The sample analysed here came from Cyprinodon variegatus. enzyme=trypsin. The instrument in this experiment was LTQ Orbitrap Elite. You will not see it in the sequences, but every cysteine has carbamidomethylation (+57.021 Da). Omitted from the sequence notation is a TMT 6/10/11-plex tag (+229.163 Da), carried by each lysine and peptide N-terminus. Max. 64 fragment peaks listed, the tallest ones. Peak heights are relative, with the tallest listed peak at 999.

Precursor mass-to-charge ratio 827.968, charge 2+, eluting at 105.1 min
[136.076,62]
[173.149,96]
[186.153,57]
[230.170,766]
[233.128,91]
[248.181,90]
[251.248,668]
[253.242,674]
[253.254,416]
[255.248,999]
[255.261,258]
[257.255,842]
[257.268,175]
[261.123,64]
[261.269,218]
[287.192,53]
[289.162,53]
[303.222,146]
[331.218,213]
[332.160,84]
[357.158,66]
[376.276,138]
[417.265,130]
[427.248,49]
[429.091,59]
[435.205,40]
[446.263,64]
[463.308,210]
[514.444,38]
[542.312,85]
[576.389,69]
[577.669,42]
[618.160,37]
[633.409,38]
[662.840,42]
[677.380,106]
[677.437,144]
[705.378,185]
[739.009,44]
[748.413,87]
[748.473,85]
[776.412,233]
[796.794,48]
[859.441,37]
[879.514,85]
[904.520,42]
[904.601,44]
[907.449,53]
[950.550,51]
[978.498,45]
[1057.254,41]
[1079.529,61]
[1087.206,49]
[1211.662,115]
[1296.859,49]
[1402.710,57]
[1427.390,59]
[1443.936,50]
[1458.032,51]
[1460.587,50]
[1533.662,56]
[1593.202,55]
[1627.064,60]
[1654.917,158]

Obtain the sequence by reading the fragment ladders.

Precursor m/z = 827.968, charge = 2+, neutral mass = 1653.921 Da.

Beginning at water plus a proton (19.018), read the y ions from the C-terminus:
y1 376.276: +357.258 = K(+229.16)
y2 463.308: +87.032 = S
y3 576.389: +113.081 = L/I
y4 677.437: +101.048 = T
y5 748.473: +71.036 = A
y6 879.514: +131.041 = M
y7 950.550: +71.036 = A
From the final y ion to the whole peptide (MH+): 704.38 = a gap that this step does not resolve

b ladder from the N-terminus, baseline proton = 1.007:
b1 331.218: +330.211 = T with the terminal +229.16
b3 542.312: +211.094 = a gap (could be N + P, in either order)
b4 705.378: +163.066 = Y
b5 776.412: +71.034 = A
b6 907.449: +131.037 = M
b7 978.498: +71.049 = A
b8 1079.529: +101.031 = T
Gap from the last b ion to MH+ - H2O: 557.39 = a gap that this step does not resolve

The steps fix T[211.094]YAMATLSK, where a mass stands for residues that they leave open. L stands for leucine or isoleucine, which have the same mass.

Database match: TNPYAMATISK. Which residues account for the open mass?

- NP: calculated 211.096, observed 211.094
Its calculated mass is 1653.917 Da, and the precursor gives 1653.921.

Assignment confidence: 0.99
Ions assigned:
376.276	y1
463.308	y2
576.389	y3
677.437	y4
748.473	y5
879.514	y6
950.550	y7
331.218	b1
542.312	b3
705.378	b4
776.412	b5
907.449	b6
978.498	b7
1079.529	b8
427.248	b2-H2O
303.222	a1
417.265	a2
677.380	a4
748.413	a5
1654.917	precursor
332.160	int(PYA)
136.076	Imm-Y
230.170	intact tag